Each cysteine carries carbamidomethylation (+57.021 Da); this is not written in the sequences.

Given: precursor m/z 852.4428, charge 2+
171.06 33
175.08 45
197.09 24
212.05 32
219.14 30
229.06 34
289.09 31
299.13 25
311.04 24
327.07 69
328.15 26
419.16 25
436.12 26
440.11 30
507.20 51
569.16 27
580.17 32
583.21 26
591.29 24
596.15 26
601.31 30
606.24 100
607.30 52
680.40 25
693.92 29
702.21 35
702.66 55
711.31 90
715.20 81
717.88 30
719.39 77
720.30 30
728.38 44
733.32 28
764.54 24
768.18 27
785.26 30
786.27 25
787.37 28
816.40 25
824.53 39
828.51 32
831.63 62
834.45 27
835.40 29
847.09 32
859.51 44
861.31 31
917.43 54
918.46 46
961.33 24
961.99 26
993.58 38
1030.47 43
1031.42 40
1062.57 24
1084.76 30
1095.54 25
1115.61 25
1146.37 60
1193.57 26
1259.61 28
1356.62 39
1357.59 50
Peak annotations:
171.06	b2
175.08	y1
289.09	y2
419.16	y3-NH3
436.12	y3
507.20	y4
606.24	y5
607.30	y5 iso1
711.31	y12^2
719.39	y6
720.30	y6 iso1
816.40	y7-H2O
834.45	y7
Best hit: GLLPNDLM(ox)DIVAFNR, secure
Modifications: oxidation on M8 | Molecular formula: C75H122N20O23S | Precursor error: -0.1 ppm | Intensity explained: 26% | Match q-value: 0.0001 | Protein: Uncharacterized protein (Tery_0193, Q119Z1) | Location: 442-456

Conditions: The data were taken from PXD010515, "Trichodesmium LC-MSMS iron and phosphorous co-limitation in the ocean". The specimen is from Trichodesmium erythraeum IMS101. The sample: strain: IMS101. Protease used: trypsin. Analysis was carried out on Orbitrap Fusion. Expect fragment mass errors of up to 0.5 m/z.